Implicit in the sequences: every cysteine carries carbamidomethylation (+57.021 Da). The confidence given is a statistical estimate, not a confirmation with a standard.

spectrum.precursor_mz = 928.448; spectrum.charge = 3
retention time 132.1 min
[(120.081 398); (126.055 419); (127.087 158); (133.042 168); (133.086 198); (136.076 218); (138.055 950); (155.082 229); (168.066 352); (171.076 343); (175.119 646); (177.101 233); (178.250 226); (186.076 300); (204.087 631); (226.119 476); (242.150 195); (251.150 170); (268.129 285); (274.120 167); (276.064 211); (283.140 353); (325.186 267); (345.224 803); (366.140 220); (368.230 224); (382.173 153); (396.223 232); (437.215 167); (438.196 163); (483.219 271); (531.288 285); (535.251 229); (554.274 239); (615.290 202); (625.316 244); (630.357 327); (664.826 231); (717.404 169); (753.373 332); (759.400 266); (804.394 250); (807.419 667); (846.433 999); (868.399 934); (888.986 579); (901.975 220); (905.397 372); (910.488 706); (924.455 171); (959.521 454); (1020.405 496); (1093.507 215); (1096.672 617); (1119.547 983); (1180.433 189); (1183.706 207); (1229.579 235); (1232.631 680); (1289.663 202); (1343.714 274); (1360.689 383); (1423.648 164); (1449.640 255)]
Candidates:
* HLGM[+15.9949]VAQDPQGCLQLCLSEVAN[+0.9840]GLR (98%)
Modifications: oxidation on M4 and deamidation on N22; Molecular formula: C115H191N35O39S3; Neutral mass: 2782.322 Da; Order taken from the database: H1-L2, G3-V5, P9-Q10, G11-L13, A21-N22, G23-L24
Ions assigned: 133.042 (Imm-C(cam)), 175.119 (y(1)), 251.150 (b(2)), 283.140 (int PQG), 345.224 (y(3)), 531.288 (y(5)), 554.274 (b(5)), 625.316 (b(6)), 630.357 (y(6)), 753.373 (b(7)), 759.400 (y(7)), 846.433 (y(8)), 868.399 (b(8)), 959.521 (y(9)), 1093.507 (b(10)), 1119.547 (y(10)), 1229.579 (y(22)-H2O^2+), 1232.631 (y(11)), 1360.689 (y(12)), 1423.648 (b(13))

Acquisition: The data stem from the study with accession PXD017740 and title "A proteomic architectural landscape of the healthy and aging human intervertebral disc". The biological source of the sample is Homo sapiens. Conditions of this sample: material: intervertebral disc; extract: 4M guanidine hydrochloride extract, tryptic peptides; fraction: high pH reversed-phase fraction 2. Proteins were digested with trypsin. The measurements used Orbitrap Fusion Lumos as the mass spectrometer and HCD for fragmentation.